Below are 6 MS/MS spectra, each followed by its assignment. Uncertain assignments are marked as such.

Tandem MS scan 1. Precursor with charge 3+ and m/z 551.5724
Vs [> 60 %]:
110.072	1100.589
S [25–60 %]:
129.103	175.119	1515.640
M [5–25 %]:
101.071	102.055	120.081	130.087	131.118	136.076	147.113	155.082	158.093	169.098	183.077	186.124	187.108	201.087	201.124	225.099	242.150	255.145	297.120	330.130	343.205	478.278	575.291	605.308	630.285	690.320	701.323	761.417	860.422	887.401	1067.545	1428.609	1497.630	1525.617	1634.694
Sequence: HSGPNSADSANDGFVR plus a sodium ion in place of a proton (+21.982 Da), site not determined (prob. 40%) or something else (prob. 60%)
Interpreted peaks: 110.072 -> Imm-H, 120.081 -> Imm-F, 158.093 -> y1-NH3, 175.119 -> y1, 225.099 -> b2, 478.278 -> y4, 575.291 -> y5-H2O, 690.320 -> y6-NH3, 1428.609 -> y14, 1497.630 -> y15-H2O, 1515.640 -> y15

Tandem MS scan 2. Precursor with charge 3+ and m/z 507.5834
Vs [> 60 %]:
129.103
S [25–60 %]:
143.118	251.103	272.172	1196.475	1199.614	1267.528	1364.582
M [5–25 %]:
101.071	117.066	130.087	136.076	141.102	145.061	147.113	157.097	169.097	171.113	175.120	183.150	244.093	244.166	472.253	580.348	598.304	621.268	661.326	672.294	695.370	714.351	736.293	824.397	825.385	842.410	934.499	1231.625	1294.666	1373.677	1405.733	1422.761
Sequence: KVNEEKDGPIS(+79.97)PK (prob. 75%) or PKSAC(+57.02)ASTNEEKAK (prob. 5%) or something else (prob. 20%)
Another sequence also explains some of the peaks.
Interpreted peaks for the leading candidate: 129.103 -> y1-H2O, 130.087 -> y1-NH3, 147.113 -> y1, 157.097 -> y3-H3PO4(2+), 244.166 -> y2, 580.348 -> y6-H3PO4, 598.304 -> y11-H3PO4(2+), 695.370 -> y7-H3PO4, 1294.666 -> y12-H3PO4

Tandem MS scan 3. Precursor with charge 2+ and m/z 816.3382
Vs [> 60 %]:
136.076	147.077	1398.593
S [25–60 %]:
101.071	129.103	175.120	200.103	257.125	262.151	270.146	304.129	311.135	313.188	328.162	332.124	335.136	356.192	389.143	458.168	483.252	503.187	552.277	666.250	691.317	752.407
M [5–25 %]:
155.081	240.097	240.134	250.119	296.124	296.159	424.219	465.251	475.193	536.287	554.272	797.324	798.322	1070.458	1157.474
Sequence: SGSPGSSSYEHYESR isolated at M+2 (prob. 85%) or something else (prob. 15%)
Interpreted peaks: 136.076 -> Imm-Y, 175.120 -> y1, 262.151 -> y2, 311.135 -> b4-H2O, 691.317 -> y5, 1070.458 -> y8, 1398.593 -> y12

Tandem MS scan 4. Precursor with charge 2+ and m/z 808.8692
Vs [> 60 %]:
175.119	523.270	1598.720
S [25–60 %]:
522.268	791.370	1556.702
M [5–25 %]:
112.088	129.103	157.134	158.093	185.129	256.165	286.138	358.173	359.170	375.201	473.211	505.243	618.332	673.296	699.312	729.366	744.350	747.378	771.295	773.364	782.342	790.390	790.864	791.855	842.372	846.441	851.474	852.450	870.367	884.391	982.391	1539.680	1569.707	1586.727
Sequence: ALAAAGYDVEKNNSR + a calcium ion in place of two protons (+37.947 Da) (site open) (prob. 90%)
Interpreted peaks: 112.088 -> Imm-R-NH3, 157.134 -> a2, 158.093 -> y1-NH3, 175.119 -> y1, 185.129 -> b2, 256.165 -> b3, 359.170 -> y3-NH3, 473.211 -> y4-NH3, 618.332 -> b7, 729.366 -> y6-H2O, 747.378 -> y6, 771.295 -> b8, 773.364 -> y14(2+), 842.372 -> a9, 846.441 -> y7, 870.367 -> b9, 982.391 -> y8-NH3

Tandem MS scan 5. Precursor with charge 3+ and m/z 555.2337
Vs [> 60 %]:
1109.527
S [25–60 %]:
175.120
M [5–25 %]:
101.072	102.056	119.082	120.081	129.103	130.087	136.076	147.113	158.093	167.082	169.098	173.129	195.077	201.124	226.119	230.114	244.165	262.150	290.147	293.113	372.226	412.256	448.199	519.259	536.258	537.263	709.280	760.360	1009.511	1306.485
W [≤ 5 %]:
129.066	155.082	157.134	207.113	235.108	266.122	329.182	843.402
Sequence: TQASSSFQDSSQPAGK with a calcium ion in place of two protons (+37.947 Da); the site is not settled (prob. 40%) or something else (prob. 60%)
Interpreted peaks: 101.072 -> Imm-Q, 120.081 -> Imm-F, 129.103 -> y1-H2O, 130.087 -> y1-NH3, 147.113 -> y1, 230.114 -> b2, 372.226 -> y4, 709.280 -> y14-NH3(2+)

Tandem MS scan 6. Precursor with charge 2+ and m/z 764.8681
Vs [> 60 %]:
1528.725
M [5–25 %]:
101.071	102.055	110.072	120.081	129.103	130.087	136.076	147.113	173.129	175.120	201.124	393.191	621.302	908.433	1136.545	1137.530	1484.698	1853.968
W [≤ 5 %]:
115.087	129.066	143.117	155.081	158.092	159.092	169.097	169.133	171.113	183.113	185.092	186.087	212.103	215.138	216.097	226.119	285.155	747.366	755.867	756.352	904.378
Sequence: TVQSLEIDLDSMR with a sodium ion in place of a proton (+21.982 Da) (unlocalised) (prob. 40%) or something else (prob. 60%)
Interpreted peaks: 101.071 -> Imm-Q, 158.092 -> y1-NH3, 173.129 -> a2, 175.120 -> y1, 183.113 -> b2-H2O, 201.124 -> b2, 393.191 -> y3, 621.302 -> y5, 755.867 -> precursor-H2O(2+), 756.352 -> precursor-NH3(2+), 908.433 -> b8, 1136.545 -> b10, 1528.725 -> precursor

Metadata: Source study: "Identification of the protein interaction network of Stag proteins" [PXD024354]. The biological material was derived from Homo sapiens. The sample was digested using trypsin. Tandem mass spectra were obtained on Q Exactive. Fragment m/z values are singly charged equivalents where a charge could be assigned, and as recorded otherwise.